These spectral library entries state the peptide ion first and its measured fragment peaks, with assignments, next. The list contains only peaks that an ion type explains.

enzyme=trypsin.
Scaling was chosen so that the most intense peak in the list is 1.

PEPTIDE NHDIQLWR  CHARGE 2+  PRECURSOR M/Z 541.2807
175.119:0.97 y1, 235.083:0.50 b2-NH3,
252.110:0.46 b2, 474.284:0.32 y3,
484.261:0.59 y7^2+, 532.768:0.22 parent-NH3^2+,
602.345:0.28 y4, 715.426:0.71 y5,
830.447:1.00 y6
Estimated confidence: confident, 99%

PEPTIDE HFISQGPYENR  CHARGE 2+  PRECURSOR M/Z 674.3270
120.081:0.09 Imm-F, 127.086:0.04 internal-GP-CO,
136.076:0.05 Imm-Y, 155.082:0.05 internal-GP,
158.093:0.05 y1-NH3, 175.119:0.25 y1,
233.165:0.11 internal-FI-CO, 257.139:0.97 a2,
261.159:0.04 internal-FI, 272.135:0.07 y2-NH3,
285.135:1.00 b2, 289.162:0.22 y2,
380.208:0.47 b3-H2O, 398.219:0.11 b3,
423.199:0.04 y7-H2O^2+, 678.319:0.11 y5,
718.313:0.07 y6-NH3, 735.342:0.29 y6,
846.380:0.05 y7-NH3, 863.400:0.10 y7,
933.406:0.06 y8-NH3, 950.432:0.59 y8,
1046.491:0.05 y9-NH3, 1063.517:0.82 y9,
1210.586:0.40 y10
Estimated confidence: confident, 99%

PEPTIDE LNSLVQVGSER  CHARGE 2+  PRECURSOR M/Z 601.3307
175.119:0.56 y1, 183.113:0.31 internal-SL-H2O,
201.123:0.27 internal-SL, 202.082:0.24 internal-NS,
211.108:0.29 b2-NH3, 213.158:0.24 internal-LV,
228.134:0.64 b2, 297.156:0.62 b3-H2O,
315.168:0.41 b3, 448.215:0.53 y4,
547.282:0.41 y5, 675.341:1.00 y6,
774.411:0.83 y7, 974.535:0.66 y9
Estimated confidence: confident, 99%

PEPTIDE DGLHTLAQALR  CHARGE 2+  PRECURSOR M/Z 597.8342
158.092:0.14 y1-NH3, 175.119:0.99 y1,
271.176:0.08 y2-NH3, 288.203:0.09 y2,
308.171:0.09 internal-GLH, 395.204:0.15 a4,
423.197:0.19 b4, 446.261:0.60 y8-H2O^2+,
455.265:0.30 y8^2+, 487.301:0.10 y4,
506.232:0.09 b5-H2O, 524.244:0.09 b5,
558.336:0.37 y5, 588.826:0.17 parent-H2O^2+,
671.419:0.56 y6, 772.466:1.00 y7,
909.522:0.20 y8
Estimated confidence: confident, 99%

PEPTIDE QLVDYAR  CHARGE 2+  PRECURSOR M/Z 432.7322
136.076:0.60 Imm-Y, 158.093:0.15 y1-NH3,
175.119:0.65 y1, 187.108:0.07 internal-VD-CO,
207.113:0.19 internal-YA-CO, 214.155:0.37 a2,
215.103:0.10 internal-VD, 224.140:0.39 b2-H2O,
225.122:0.06 b2-NH3, 229.130:0.19 y2-NH3,
235.108:0.06 internal-YA, 242.151:0.08 b2,
246.156:0.24 y2, 251.103:0.10 internal-DY-CO,
279.099:0.08 internal-DY, 323.209:0.05 b3-H2O,
392.195:0.10 y3-NH3, 409.220:1.00 y3,
423.727:0.23 parent-H2O^2+, 438.235:0.17 b4-H2O,
507.222:0.08 y4-NH3, 524.247:0.97 y4,
601.304:0.06 b5-H2O, 623.315:0.88 y5,
736.401:0.10 y6
Estimated confidence: confident, 99%